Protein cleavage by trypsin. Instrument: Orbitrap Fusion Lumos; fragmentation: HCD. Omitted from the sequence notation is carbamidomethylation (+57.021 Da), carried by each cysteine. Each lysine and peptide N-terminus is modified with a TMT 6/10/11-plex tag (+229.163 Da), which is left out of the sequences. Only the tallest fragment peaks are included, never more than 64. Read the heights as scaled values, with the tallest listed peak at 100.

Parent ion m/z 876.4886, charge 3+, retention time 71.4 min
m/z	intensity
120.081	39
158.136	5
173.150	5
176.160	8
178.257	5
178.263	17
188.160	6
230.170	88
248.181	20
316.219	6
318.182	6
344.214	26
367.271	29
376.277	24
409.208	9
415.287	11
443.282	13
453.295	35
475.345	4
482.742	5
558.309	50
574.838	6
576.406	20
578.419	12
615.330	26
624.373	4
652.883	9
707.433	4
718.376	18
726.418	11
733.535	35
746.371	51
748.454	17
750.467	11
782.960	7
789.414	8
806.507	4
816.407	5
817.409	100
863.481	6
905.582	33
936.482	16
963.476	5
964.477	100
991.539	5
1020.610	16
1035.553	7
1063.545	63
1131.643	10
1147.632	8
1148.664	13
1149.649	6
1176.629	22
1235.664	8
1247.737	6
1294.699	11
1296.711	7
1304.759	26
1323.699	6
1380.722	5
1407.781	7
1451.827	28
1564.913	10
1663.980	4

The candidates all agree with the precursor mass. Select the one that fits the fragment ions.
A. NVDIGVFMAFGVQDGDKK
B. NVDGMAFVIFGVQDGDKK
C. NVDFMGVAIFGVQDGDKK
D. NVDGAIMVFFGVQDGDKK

Answer: B

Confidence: 0.99
Fragment matches:
* 120.081 = Imm-F
* 230.170 = cleaved tag
* 316.219 = a1
* 318.182 = internal-AFV
* 344.214 = b1
* 367.271 = y2^2+
* 376.277 = y1
* 415.287 = a2
* 443.282 = b2
* 453.295 = y4^2+
* 558.309 = b3
* 574.838 = y6^2+
* 615.330 = b4
* 624.373 = y7^2+
* 652.883 = y8^2+
* 718.376 = a5
* 726.418 = y9^2+
* 733.535 = y2
* 746.371 = b5
* 782.960 = y10^2+
* 789.414 = a6
* 817.409 = b6
* 905.582 = y4
* 936.482 = a7
* 964.477 = b7
* 1020.610 = y5
* 1035.553 = a8
* 1063.545 = b8
* 1131.643 = y6-17
* 1148.664 = y6
* 1176.629 = b9
* 1247.737 = y7
* 1304.759 = y8
* 1323.699 = b10
* 1380.722 = b11
* 1451.827 = y9
* 1564.913 = y10
* 1663.980 = y11